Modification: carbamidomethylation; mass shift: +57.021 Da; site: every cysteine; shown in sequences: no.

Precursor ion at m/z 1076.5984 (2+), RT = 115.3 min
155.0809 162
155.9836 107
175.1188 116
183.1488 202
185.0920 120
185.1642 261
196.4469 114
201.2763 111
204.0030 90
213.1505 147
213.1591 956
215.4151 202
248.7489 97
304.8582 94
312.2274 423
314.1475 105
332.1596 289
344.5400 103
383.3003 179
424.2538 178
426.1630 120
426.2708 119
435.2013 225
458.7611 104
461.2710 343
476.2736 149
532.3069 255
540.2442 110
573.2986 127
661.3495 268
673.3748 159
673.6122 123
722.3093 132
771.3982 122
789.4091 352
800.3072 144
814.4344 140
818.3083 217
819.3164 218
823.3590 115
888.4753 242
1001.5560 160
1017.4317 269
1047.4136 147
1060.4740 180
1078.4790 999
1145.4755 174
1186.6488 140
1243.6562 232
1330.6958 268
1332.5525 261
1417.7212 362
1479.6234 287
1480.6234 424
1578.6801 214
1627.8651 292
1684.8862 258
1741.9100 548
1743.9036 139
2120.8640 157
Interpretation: VLVVGGPLSSGGQLVQEAGGLSK
Conf.: 99%
Elemental formula: C94H162N26O31
Monoisotopic mass: 2151.1899 Da
Bonds covered: 15 of 22
Source protein: Desmoglein-2-like (LOC115592030, A0A671UXE2)
Residues: 1062-1084
Precursor neutral mass: 2151.182 Da
Ions assigned:
155.0809 int GP
185.1642 a2
213.1591 b2
312.2274 b3
461.2710 y5
532.3069 y6
661.3495 y7
771.3982 y8-H2O
789.4091 y8
814.4344 y17++
888.4753 y9
1001.5560 y10
1186.6488 y12
1243.6562 y13
1330.6958 y14
1417.7212 y15
1627.8651 y17
1684.8862 y18
1741.9100 y19

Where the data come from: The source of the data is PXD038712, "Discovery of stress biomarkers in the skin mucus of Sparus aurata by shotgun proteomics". Organism: Sparus aurata. Sample details: material: skin mucus; treatment: hypoxia. Digested with trypsin. These spectra were measured on Q Exactive.